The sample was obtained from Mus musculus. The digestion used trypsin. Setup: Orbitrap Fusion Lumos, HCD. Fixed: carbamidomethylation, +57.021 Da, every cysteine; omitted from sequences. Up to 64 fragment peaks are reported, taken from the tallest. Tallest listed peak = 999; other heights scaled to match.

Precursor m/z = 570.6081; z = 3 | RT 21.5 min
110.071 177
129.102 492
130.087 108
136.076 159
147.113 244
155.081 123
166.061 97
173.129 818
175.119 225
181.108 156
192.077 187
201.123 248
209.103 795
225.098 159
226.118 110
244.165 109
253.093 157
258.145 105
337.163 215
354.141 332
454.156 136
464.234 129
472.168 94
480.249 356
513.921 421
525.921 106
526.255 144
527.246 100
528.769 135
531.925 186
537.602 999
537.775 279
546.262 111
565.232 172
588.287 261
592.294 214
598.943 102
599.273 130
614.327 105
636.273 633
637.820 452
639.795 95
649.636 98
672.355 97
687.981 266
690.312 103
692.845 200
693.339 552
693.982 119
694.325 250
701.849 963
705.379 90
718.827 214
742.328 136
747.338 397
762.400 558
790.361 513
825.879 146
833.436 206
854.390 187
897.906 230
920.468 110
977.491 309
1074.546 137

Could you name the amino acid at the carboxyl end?
It is lysine (K).

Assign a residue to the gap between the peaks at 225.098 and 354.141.
Spacing 129.043 -> glutamate (E), residue mass 129.043.

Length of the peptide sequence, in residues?
17 residues long.

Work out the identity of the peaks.
636.273: b6, 762.400: y7, 129.102: y1-H2O, 354.141: b3, 977.491: y10, 537.775: y11^2+, 147.113: y1, 592.294: y5, 833.436: y8, 110.071: H immonium, 565.232: b5, 225.098: b2, 1074.546: y11, 528.769: y11-H2O^2+, 464.234: y4, 226.118: APG internal, 920.468: y9, 130.087: y1-NH3, 258.145: y2-H2O, 705.379: y6

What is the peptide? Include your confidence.
  SHEPNAPGSAGIQTSEK, probability 0.99